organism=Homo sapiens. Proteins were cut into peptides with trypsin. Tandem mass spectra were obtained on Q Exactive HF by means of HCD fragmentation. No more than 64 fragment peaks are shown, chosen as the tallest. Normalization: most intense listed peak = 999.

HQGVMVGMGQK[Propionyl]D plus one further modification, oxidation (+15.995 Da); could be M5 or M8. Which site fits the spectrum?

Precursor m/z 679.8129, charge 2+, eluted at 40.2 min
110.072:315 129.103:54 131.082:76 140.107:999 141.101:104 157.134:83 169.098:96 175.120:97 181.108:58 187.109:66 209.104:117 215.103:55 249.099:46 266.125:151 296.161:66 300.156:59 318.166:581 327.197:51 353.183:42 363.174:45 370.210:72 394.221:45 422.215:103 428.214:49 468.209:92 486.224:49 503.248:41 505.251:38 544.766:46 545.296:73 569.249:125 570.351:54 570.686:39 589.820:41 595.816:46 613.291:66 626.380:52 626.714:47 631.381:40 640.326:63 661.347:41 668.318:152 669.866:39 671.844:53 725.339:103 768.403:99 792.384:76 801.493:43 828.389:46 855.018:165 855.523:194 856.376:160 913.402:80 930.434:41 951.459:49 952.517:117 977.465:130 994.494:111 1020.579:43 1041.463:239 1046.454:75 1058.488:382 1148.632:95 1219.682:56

The site is M5: HQGVM[Oxidation]VGMGQK[Propionyl]D. A fit to b5 at 569.249, b6 at 668.318 and b7 at 725.339 is obtained with M5 and not with M8.

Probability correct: 0.90
Labelled peaks: Imm-H (110.07) | b2-17 (249.10) | b2 (266.13) | y2-18 (300.16) | y2 (318.17) | b7^2 (363.17) | int. GQK[Propionyl] (370.21) | a4 (394.22) | b4 (422.22) | y3-18 (428.21) | y4-17 (486.22) | y4 (503.25) | b5-64 (505.25) | b5 (569.25) | b11^2 (613.29) | a6 (640.33) | b6 (668.32) | b7 (725.34) | b8-64 (792.38) | a8 (828.39) | b8 (856.38) | b9 (913.40) | b10-64 (977.47) | b10 (1041.46)